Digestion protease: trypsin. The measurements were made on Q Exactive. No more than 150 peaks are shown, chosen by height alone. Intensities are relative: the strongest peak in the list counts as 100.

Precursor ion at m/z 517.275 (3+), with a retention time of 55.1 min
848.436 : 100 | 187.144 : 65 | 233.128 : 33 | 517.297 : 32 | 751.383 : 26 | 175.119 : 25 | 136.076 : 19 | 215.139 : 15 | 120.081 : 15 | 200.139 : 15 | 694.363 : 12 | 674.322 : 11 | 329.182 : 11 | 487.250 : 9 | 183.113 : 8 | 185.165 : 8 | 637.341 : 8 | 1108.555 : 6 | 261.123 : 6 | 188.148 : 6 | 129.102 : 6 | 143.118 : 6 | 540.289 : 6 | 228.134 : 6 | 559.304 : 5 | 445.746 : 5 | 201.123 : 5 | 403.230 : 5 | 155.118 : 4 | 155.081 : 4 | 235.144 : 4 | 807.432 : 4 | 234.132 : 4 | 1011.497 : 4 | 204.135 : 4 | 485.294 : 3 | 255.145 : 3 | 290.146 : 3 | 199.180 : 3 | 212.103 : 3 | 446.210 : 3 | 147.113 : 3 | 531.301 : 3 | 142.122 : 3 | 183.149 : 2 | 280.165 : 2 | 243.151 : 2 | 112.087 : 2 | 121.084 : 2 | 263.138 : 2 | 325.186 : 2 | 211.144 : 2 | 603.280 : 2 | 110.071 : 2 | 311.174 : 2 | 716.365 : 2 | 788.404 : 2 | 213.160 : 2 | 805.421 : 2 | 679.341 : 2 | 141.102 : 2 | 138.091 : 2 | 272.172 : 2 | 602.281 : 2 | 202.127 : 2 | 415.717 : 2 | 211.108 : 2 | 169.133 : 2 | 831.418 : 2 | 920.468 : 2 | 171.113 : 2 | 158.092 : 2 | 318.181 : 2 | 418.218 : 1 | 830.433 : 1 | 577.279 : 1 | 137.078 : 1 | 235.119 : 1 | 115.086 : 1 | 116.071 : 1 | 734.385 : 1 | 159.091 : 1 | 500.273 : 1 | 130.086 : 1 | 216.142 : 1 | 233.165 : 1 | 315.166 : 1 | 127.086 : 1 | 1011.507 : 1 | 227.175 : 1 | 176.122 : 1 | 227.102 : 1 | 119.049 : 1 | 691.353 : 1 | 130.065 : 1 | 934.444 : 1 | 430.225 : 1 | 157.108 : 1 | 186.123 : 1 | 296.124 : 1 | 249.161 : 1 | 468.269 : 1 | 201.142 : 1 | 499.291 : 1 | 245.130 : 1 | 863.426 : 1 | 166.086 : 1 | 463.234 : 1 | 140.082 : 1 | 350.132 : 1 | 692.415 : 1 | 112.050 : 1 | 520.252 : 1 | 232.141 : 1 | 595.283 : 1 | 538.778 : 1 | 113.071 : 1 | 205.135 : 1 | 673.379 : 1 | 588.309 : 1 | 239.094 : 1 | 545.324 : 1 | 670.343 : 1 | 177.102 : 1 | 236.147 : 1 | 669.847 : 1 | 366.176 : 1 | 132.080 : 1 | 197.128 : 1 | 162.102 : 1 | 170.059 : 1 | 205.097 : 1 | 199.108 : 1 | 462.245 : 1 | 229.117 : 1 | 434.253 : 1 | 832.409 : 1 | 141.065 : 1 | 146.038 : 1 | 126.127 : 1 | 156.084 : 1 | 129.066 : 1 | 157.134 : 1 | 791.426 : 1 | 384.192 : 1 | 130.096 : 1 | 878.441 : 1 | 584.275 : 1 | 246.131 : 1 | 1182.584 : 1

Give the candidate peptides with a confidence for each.
TLNLPYPGGPHIDR
Certainty: 99%

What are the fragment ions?
110.071,imm. H
112.087,imm. R-NH3
127.086,internal PG-CO
136.076,imm. Y
137.078,imm. Y+i
155.081,internal PG
156.084,internal PG+i
157.108,y1-H2O
158.092,y1-NH3
175.119,y1
176.122,y1+i
183.149,internal LP-CO
187.144,a2
188.148,a2+i
197.128,b2-H2O
200.139,internal LN-CO
201.123,internal ID-CO
201.142,internal LN-CO+i
202.127,internal ID-CO+i
211.144,internal LP
212.103,internal PGG
215.139,b2
216.142,b2+i
228.134,internal LN
229.117,internal ID
233.128,internal PY-CO
234.132,internal PY-CO+i
235.119,internal PH
261.123,internal PY
290.146,y2
311.174,b3-H2O
325.186,internal NLP
329.182,b3
366.176,internal HID
403.230,y3
415.717,y8-H2O²⁺
540.289,y4
637.341,y5
679.341,b13-H2O²⁺
694.363,y6
751.383,y7
830.433,y8-H2O
831.418,y8-NH3
848.436,y8
1011.497,y9
1108.555,y10

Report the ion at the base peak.
m/z 848.436 is identified as y8, representing the last 8 residues (PGGPHIDR), charge 1+.

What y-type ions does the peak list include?
y1, y2, y3, y4, y5, y6, y7, y8, y9 and y10.

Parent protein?
tRNA N6-adenosine threonylcarbamoyltransferase (tsaD, A0A0B6AVH9), residues 175 to 188.

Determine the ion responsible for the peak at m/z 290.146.
The peak at m/z 290.146 is y2: the last 2 residues (DR), charge 1+.